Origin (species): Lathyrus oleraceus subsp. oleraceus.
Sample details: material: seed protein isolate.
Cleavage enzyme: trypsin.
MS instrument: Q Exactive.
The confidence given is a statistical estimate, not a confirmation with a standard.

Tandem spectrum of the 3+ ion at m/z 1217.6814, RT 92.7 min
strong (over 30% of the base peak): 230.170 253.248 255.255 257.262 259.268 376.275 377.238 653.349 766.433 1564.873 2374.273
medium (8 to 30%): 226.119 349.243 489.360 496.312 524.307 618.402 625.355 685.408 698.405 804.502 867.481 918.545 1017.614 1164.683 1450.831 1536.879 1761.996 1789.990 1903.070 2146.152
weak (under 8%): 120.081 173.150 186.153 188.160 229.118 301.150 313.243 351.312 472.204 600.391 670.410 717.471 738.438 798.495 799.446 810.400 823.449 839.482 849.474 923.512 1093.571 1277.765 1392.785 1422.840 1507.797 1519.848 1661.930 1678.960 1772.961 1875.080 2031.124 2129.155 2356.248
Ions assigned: imm(F) = 120.081, int(PQ) = 226.119, int(DL) = 229.118, intact tag = 230.170, int(VNS) = 301.150, a1 = 349.243, y1 = 376.275, b1 = 377.238, int(QDLD) = 472.204, y2 = 489.360, a2 = 496.312, b2 = 524.307, y3-18 = 600.391, y3 = 618.402, a3 = 625.355, b3 = 653.349, int(TPEK[TMT6plex]) = 685.408, int(PEK[TMT6plex]N) = 698.405, y4 = 717.471, a4 = 738.438, b4 = 766.433, y5 = 804.502, a5 = 839.482, b5-18 = 849.474, b5 = 867.481, y6 = 918.545, int(PEK[TMT6plex]NPQ) = 923.512, y7 = 1017.614, b7 = 1093.571, y8 = 1164.683, y9 = 1277.765, y10 = 1392.785, a8 = 1422.840, b8 = 1450.831, a9 = 1536.879, b9 = 1564.873, b10 = 1661.930, a11 = 1761.996, b11-17 = 1772.961, b11 = 1789.990, a12 = 1875.080, b12 = 1903.070, b13 = 2031.124, b14 = 2146.152, b16-18 = 2356.248, b16 = 2374.273
Peptide call: [TMT6plex]-FFEITPEK[TMT6plex]NPQLQDLDIFVNSVEIK[TMT6plex]
Estimated confidence: 99%
Runners-up: none close
PTMs: a TMT 6/10/11-plex tag on the N-terminus, a TMT 6/10/11-plex tag on K8 and a TMT 6/10/11-plex tag on K25
Elemental formula: C161[13C]12H271N34[15N]3O48
Precursor mass error: +0.2 ppm
Backbone bonds with an ion: 23 of 24